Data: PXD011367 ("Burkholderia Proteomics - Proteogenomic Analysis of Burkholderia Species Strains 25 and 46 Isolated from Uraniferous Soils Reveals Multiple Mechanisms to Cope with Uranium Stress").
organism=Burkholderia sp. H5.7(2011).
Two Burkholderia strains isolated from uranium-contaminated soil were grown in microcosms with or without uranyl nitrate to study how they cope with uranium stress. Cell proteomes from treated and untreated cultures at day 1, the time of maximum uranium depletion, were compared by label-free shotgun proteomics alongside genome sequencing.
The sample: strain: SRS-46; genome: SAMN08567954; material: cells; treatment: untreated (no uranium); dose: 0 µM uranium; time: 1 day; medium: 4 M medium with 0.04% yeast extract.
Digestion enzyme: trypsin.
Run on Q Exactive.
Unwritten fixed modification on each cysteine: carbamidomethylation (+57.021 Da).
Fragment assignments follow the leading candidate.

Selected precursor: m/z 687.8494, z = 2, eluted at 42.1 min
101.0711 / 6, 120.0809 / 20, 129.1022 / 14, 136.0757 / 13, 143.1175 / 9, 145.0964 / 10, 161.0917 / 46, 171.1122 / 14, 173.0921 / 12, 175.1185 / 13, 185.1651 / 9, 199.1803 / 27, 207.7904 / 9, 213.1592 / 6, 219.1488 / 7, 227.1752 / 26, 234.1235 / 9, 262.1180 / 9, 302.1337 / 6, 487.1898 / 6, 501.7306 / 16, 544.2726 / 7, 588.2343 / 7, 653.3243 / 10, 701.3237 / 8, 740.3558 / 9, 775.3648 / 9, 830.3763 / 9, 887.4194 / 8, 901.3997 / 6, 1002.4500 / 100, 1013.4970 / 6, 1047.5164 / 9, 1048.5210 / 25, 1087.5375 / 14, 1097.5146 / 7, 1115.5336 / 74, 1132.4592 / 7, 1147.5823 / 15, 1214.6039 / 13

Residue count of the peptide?
Peptide length = 13 residues.

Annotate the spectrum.
161.0917: y2, 173.0921: b2, 302.1337: b3, 653.3243: b6, 740.3558: b7, 887.4194: b8, 1002.4500: b9, 501.7306: b9 2+, 1115.5336: b10, 1214.6039: b11, 1097.5146: b10-H2O, 145.0964: a2, 1087.5375: a10, 143.1175: internal-VA-CO, 171.1122: internal-VA, 185.1651: internal-IV-CO, 213.1592: internal-IV, 487.1898: internal-HSFD, 120.0809: immonium F

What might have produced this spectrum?
TAELTHSFDIVAA (99%)

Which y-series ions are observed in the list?
y2.

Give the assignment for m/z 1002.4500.
m/z 1002.4500 is assigned as b9, that is, the first 9 residues (TAELTHSFD), charge 1+.

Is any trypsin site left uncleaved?
None.